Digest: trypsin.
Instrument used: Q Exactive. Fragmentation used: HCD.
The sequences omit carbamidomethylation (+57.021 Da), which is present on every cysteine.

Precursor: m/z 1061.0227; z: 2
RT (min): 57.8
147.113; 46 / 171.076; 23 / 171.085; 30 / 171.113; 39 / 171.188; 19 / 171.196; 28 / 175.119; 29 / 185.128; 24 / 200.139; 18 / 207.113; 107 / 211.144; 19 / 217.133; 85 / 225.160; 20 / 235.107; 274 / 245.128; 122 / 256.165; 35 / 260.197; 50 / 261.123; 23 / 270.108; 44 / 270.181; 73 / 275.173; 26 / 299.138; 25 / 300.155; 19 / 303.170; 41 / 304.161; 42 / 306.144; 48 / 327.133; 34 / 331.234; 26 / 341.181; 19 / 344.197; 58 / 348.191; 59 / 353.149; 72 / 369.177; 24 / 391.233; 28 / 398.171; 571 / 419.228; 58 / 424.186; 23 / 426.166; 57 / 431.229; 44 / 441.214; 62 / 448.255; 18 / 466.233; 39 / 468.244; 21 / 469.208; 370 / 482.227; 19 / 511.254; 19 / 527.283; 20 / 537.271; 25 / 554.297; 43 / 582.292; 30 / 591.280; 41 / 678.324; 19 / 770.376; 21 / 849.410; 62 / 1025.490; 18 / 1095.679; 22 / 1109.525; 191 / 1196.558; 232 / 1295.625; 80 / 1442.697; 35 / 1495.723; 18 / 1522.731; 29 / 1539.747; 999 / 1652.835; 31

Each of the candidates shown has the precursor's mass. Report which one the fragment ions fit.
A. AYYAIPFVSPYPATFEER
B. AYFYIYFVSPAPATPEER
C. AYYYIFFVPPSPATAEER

Answer: A, AYYAIPFVSPYPATFEER.

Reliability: very strong
Ion assignments:
* 1539.747 = y13
* 398.171 = b3
* 469.208 = b4
* 235.107 = b2
* 1196.558 = y10
* 1109.525 = y9
* 245.128 = internal PF
* 207.113 = a2
* 217.133 = internal PF-28
* 1295.625 = y11
* 849.410 = y7
* 441.214 = a4
* 348.191 = internal YAI
* 344.197 = internal PFV
* 431.229 = internal PFVS
* 554.297 = a5
* 304.161 = y2
* 1442.697 = y12
* 327.133 = internal YY
* 1652.835 = y14
* 582.292 = b5
* 175.119 = y1
* 1522.731 = y13-17
* 299.138 = internal YY-28
* 185.128 = internal AI
* 261.123 = internal PY
* 770.376 = y13(2+)
* 511.254 = internal YYAI
* 211.144 = internal IP